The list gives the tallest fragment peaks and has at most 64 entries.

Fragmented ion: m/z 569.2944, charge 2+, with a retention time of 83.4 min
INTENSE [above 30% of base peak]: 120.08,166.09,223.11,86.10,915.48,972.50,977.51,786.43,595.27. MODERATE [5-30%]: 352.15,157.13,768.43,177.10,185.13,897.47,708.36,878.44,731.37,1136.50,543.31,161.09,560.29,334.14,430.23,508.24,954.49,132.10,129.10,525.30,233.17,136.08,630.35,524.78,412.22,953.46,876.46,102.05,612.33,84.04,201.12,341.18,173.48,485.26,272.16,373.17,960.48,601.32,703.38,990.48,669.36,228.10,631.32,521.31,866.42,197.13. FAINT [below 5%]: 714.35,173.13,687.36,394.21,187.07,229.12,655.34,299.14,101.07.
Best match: ALSGTLSGVEGF
Confidence in the match: 99%
Could also be: none found
Precursor error: +2.5 ppm | Matched intensity: 75% | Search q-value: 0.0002 | From protein: DNA replication licensing factor MCM5 (MCM5, P33992) | Precursor neutral mass: 1136.574 Da
Fragment matches: 84.04 = E-H2O immonium | 86.10 = L/I immonium | 102.05 = E immonium | 120.08 = F immonium | 157.13 = a(2) | 166.09 = y(1) | 173.13 = internal LS-CO | 185.13 = b(2) | 187.07 = internal EG | 201.12 = internal LS | 223.11 = y(2) | 229.12 = internal VE | 272.16 = b(3) | 334.14 = y(3)-H2O | 352.15 = y(3) | 373.17 = internal SGVE | 412.22 = b(5)-H2O | 430.23 = b(5) | 508.24 = y(5) | 525.30 = b(6)-H2O | 543.31 = b(6) | 560.29 = prec-H2O 2+ | 595.27 = y(6) | 612.33 = b(7)-H2O | 630.35 = b(7) | 669.36 = b(8)-H2O | 687.36 = b(8) | 708.36 = y(7) | 768.43 = b(9)-H2O | 786.43 = b(9) | 866.42 = y(9) | 897.47 = b(10)-H2O | 915.48 = b(10) | 953.46 = y(10) | 954.49 = b(11)-H2O | 972.50 = b(11)

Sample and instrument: The sample is from Homo sapiens. The spectra come from peptides that were not subjected to protease digestion. The experiment used Orbitrap Fusion as its mass spectrometer.